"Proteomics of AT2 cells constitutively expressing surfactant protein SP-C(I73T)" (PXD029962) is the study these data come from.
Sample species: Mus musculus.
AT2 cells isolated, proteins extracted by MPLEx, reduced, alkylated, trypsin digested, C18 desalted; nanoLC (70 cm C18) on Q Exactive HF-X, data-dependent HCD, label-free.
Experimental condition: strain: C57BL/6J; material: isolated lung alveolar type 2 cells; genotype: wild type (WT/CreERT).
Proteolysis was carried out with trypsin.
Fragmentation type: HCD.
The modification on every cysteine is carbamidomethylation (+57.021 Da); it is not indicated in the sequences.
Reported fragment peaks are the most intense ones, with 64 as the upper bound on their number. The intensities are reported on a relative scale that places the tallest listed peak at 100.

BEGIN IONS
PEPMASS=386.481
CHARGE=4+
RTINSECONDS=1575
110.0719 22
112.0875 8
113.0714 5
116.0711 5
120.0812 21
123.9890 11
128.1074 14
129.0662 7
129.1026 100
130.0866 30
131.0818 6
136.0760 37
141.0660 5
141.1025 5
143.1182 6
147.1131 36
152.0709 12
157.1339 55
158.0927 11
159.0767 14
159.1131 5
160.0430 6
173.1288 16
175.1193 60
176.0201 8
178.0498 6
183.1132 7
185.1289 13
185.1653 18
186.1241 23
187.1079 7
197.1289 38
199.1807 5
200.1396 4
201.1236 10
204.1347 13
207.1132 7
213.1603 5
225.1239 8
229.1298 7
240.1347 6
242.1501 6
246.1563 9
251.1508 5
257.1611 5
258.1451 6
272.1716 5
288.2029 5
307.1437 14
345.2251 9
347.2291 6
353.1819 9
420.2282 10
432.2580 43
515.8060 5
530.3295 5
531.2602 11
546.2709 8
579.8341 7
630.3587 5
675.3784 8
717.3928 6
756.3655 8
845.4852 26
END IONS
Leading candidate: ALVTGAGKGIGRDTVK (very high)
Mods: none
Molecular formula: C66H119N21O21
Calculated monoisotopic mass: 1541.8889 Da
Share of listed intensity explained: 35%
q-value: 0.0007
Precursor neutral mass: 1541.895 Da
Peak labels:
imm R-NH3	112.09
y1-H2O	129.10
y1-NH3	130.09
y1	147.11
a2	157.13
b2	185.13
int VTG-H2O	240.13
int AGK	257.16
int VTG	258.15
y3	347.23
y10²⁺	515.81
y12²⁺	579.83
y13²⁺	630.36
y6	675.38
y8	845.49